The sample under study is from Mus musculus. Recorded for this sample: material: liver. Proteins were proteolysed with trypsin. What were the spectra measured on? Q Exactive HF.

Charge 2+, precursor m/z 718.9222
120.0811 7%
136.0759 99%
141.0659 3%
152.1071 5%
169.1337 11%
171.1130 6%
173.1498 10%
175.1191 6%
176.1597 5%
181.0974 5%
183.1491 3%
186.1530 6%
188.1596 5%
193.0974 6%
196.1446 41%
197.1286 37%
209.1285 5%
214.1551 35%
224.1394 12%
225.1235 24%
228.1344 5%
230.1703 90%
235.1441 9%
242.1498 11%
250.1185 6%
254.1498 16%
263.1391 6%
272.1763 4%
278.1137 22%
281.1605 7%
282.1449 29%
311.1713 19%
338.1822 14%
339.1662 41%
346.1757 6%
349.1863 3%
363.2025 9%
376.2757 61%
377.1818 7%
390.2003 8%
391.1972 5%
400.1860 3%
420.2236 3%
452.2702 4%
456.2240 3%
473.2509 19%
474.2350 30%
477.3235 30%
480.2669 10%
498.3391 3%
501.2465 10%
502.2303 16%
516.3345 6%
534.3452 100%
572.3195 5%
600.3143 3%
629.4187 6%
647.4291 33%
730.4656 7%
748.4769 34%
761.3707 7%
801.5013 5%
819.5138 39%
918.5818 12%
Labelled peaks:
376.2757  y1
477.3235  y2
534.3452  y3
647.4291  y4
748.4769  y5
819.5138  y6
918.5818  y7
242.1498  b2
516.3345  y3-H2O
629.4187  y4-H2O
730.4656  y5-H2O
801.5013  y6-H2O
224.1394  b2-H2O
225.1235  b2-NH3
281.1605  b3-H2O
282.1449  b3-NH3
338.1822  b4-H2O
339.1662  b4-NH3
501.2465  b5-H2O
502.2303  b5-NH3
600.3143  b6-H2O
214.1551  a2
171.1130  int. LG
228.1344  int. LGG
235.1441  int. YV-CO
263.1391  int. YV
278.1137  int. GGY
377.1818  int. GGYV
391.1972  int. LGGY
136.0759  imm. Y
230.1703  whole tag
Proposed peptide: QLGGYVATIGTK[TMT6plex] [confident]
Modified residues: a TMT 6/10/11-plex tag on K12; Precursor mass error: +4.2 ppm; Backbone bonds with an ion: 8 of 11; Precursor neutral mass: 1435.830 Da